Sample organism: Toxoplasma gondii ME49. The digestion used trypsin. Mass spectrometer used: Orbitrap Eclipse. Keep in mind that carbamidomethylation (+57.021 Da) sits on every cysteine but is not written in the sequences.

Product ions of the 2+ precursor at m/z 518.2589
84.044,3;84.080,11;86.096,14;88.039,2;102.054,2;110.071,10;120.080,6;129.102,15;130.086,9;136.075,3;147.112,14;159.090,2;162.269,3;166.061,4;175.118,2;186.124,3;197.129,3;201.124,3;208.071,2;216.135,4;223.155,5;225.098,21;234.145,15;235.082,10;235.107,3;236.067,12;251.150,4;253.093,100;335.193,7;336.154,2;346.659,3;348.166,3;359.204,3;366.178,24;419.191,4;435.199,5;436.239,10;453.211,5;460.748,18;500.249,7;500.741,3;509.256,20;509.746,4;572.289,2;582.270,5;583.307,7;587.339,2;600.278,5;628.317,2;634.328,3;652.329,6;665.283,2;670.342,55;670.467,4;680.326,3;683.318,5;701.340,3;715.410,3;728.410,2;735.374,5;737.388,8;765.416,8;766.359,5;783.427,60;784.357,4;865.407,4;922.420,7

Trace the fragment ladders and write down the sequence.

The precursor sits at m/z 518.2589 with charge 2+, so the neutral mass is 1034.503 Da.

We read the y series from the C-terminus, starting from water plus a proton (19.018):
y1 147.112: +128.094 = K
y2 234.145: +87.033 = S
y3 335.193: +101.048 = T
y4 436.239: +101.046 = T
y5 583.307: +147.068 = F
y6 670.342: +87.035 = S
y7 783.427: +113.085 = L/I
The whole peptide (MH+) lies 252.08 above the last y ion, matching tentatively D + H, order unknown

Reading the b ions from the N-terminus, with a proton (1.007) as the start:
b2 253.093: +252.086 = tentatively D + H, order unknown
b3 366.178: +113.085 = L/I
b4 453.211: +87.033 = S
b5 600.278: +147.067 = F

What the steps support is {252.086}LSFTTSK; they leave the rest open. L is written for L/I.

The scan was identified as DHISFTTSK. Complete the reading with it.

DH weighs 252.086, for the gap of 252.086.
Whole peptide: calculated 1034.503 Da, measured 1034.503.

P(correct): 99%
Assigned peaks:
| m/z | ion |
|---|---|
| 84.080 | imm. K-NH3 |
| 86.096 | imm. L/I |
| 88.039 | a1 |
| 110.071 | imm. H |
| 120.080 | imm. F |
| 129.102 | y1-H2O |
| 130.086 | y1-NH3 |
| 147.112 | y1 |
| 201.124 | int IS |
| 216.135 | y2-H2O |
| 223.155 | int HI-CO |
| 225.098 | a2 |
| 234.145 | y2 |
| 235.082 | b2-H2O |
| 235.107 | int SF |
| 251.150 | int HI |
| 253.093 | b2 |
| 335.193 | y3 |
| 336.154 | int SFT |
| 348.166 | b3-H2O |
| 366.178 | b3 |
| 435.199 | b4-H2O |
| 436.239 | y4 |
| 453.211 | b4 |
| 460.748 | y8(2+) |
| 509.256 | p-H2O(2+) |
| 509.746 | p-NH3(2+) |
| 582.270 | b5-H2O |
| 583.307 | y5 |
| 600.278 | b5 |
| 652.329 | y6-H2O |
| 670.342 | y6 |
| 683.318 | b6-H2O |
| 765.416 | y7-H2O |
| 783.427 | y7 |
| 784.357 | b7-H2O |